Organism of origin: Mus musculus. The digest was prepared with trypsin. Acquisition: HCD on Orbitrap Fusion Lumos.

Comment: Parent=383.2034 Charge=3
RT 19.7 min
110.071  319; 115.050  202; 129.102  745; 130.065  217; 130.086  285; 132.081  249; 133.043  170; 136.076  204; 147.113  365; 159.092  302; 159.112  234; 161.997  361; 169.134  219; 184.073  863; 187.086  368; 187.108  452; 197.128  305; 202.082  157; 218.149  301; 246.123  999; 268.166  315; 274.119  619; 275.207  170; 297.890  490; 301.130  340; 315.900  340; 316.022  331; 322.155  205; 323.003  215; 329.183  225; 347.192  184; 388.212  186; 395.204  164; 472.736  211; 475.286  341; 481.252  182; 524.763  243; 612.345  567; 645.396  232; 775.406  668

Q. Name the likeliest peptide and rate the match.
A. VSWYHKEAK
Confidence: fairly confident, 90%

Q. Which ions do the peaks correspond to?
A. 129.102 y1-H2O+; 775.406 y6+; 612.345 y5+; 187.108 b2+; 147.113 y1+; 475.286 y4+; 110.071 Imm-H; 159.092 Imm-W; 218.149 y2+; 130.086 y1-NH3+; 524.763 y8++; 159.112 a2+; 329.183 y3-H2O+; 472.736 y7-NH3++; 136.076 Imm-Y; 388.212 y6++; 347.192 y3+; 481.252 y7++; 395.204 internal HKE

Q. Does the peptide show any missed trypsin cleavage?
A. Missed after K6; count 1.

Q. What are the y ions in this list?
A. y1, y2, y3, y4, y5, y6, y7 and y8.